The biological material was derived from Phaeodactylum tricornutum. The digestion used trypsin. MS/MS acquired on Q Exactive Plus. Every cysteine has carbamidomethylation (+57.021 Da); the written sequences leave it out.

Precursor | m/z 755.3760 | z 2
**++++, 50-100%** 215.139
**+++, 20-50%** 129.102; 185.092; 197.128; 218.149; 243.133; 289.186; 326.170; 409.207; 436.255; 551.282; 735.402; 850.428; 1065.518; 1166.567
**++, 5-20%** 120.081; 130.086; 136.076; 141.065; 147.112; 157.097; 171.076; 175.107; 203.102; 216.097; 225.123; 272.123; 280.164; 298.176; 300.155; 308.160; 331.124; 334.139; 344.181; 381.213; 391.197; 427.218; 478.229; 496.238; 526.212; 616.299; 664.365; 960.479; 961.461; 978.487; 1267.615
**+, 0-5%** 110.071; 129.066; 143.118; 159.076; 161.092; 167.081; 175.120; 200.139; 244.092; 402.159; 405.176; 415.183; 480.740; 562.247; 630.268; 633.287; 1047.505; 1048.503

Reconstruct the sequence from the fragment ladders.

In neutral form, the 2+ precursor at m/z 755.3760 has a mass of 1508.737 Da.

y ladder as read from the C-terminus, with water plus a proton (19.018) as the base:
y1 147.112: +128.094 = K
y2 218.149: +71.037 = A
y3 289.186: +71.037 = A
y4 436.255: +147.069 = F
y5 551.282: +115.027 = D
y6 664.365: +113.083 = L/I
y7 735.402: +71.037 = A
y8 850.428: +115.026 = D
y9 978.487: +128.059 = Q
y10 1065.518: +87.031 = S
y11 1166.567: +101.049 = T
y12 1267.615: +101.048 = T
Remainder from the last y ion to MH+: 242.13 = a gap that could be E + L/I, or K + N

b ions, from the N-terminus, starting at a proton (1.007):
b2 243.133: +242.126 = a gap that could be E + L/I, or K + N
b3 344.181: +101.048 = T

These singly charged ions give only part of the sequence: <gap 242.126>TTSQDALDFAAK. Any L could be I.

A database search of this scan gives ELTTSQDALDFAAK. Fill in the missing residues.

242.126 Da is EL, whose residues add up to 242.127.
Total: 1508.736 Da calculated, 1508.737 Da from the precursor.

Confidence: 99%
Labelled peaks: [(120.081, "Imm-F"), (129.102, "y1-H2O"), (130.086, "y1-NH3"), (147.112, "y1"), (175.107, "internal TT-CO"), (185.092, "internal TT-H2O"), (200.139, "y2-H2O"), (203.102, "internal TT"), (215.139, "a2"), (216.097, "internal SQ"), (218.149, "y2"), (225.123, "b2-H2O"), (243.133, "b2"), (244.092, "internal QD"), (289.186, "y3"), (300.155, "internal DAL"), (326.170, "b3-H2O"), (331.124, "internal SQD"), (334.139, "internal DFA"), (344.181, "b3"), (402.159, "internal SQDA"), (405.176, "internal DFAA"), (415.183, "internal DALD"), (427.218, "b4-H2O"), (436.255, "y4"), (480.740, "y9-H2O 2+"), (551.282, "y5"), (664.365, "y6"), (735.402, "y7"), (850.428, "y8"), (960.479, "y9-H2O"), (961.461, "y9-NH3"), (978.487, "y9"), (1047.505, "y10-H2O"), (1048.503, "y10-H2O iso1"), (1065.518, "y10"), (1166.567, "y11"), (1267.615, "y12")]